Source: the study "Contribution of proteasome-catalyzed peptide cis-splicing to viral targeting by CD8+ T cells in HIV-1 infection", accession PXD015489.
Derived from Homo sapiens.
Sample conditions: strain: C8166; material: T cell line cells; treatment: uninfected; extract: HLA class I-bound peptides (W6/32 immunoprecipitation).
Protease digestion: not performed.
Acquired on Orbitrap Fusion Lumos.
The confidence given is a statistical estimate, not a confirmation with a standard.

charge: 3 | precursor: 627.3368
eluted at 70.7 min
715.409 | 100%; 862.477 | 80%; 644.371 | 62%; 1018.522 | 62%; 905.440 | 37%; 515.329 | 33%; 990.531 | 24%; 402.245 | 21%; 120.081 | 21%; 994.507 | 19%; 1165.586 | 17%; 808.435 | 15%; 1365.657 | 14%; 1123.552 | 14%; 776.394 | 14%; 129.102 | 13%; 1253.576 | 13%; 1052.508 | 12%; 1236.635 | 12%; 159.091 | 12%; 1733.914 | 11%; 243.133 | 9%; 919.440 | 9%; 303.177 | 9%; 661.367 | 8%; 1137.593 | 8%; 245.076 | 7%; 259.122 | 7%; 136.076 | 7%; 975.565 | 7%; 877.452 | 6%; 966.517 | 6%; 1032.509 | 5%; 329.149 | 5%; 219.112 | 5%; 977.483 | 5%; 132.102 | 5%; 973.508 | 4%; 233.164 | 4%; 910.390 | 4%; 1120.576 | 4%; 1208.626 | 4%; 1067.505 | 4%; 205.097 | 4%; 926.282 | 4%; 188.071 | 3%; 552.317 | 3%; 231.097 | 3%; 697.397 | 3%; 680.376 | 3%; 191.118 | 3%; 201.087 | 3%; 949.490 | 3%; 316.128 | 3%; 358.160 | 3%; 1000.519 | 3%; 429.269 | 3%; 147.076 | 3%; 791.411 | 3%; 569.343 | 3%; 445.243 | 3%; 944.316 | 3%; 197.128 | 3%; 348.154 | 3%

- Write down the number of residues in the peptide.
  It contains 16 residues.

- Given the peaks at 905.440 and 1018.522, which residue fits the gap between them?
  Between the peaks lies a gap of 113.082, matching leucine or isoleucine (L/I), for which the residue mass is 113.084.

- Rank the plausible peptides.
  KSKSMVDELFAEIVRQ [99%]

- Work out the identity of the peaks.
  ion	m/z
imm. F	120.08
y1	147.08
int. FA-CO	191.12
int. AE	201.09
int. FA	219.11
int. EL	243.13
int. DE	245.08
y2	303.18
int. FAE	348.15
int. DEL	358.16
y3	402.25
y4	515.33
y5	644.37
b6	661.37
y6-H2O	697.40
y6	715.41
b7	776.39
y7	862.48
b8	905.44
y8	975.57
a9	990.53
b9-H2O	1000.52
b9	1018.52
a10	1137.59
b10	1165.59
a11	1208.63
b11	1236.64
b15	1733.91

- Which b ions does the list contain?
  b6, b7, b8, b9, b10, b11 and b15.

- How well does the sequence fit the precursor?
  Computed m/z 627.3364, giving +0.7 ppm error.